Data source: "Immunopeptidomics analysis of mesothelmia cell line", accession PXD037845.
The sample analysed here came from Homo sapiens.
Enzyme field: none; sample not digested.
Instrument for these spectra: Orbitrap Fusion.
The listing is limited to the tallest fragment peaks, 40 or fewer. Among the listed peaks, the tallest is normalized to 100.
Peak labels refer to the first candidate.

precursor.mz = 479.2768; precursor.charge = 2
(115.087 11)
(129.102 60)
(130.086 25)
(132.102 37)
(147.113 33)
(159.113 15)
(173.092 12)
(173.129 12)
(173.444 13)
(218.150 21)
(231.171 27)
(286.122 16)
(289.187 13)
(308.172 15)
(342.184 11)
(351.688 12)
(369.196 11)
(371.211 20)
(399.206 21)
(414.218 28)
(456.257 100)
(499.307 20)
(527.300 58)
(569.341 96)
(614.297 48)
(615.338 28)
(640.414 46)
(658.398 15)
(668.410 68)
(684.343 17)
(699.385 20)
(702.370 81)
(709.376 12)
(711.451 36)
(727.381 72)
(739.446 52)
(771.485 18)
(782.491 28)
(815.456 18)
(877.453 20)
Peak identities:
mz,ion
132.10,y1 +L
231.17,y2 +V
614.30,b6
727.38,b7 +I
709.38,b7-H2O
173.09,a2
699.39,a7
Match: AEKGPMIVL [90%]
Mods: none
Molecular formula: C43H76N10O12S
Theoretical neutral mass: 956.5365 Da
Protein: Cell division control protein 6 homolog (CDC6, Q99741)
Protein positions: 273-281
Protein's organism: Homo sapiens
Precursor neutral mass: 956.539 Da
Looks chimeric with: RALDLVAAK (2+, m/z 478.80): y1 147.11, y2 218.15, y3 289.19, b4 456.26, b5 569.34, b6 668.41, b7 739.45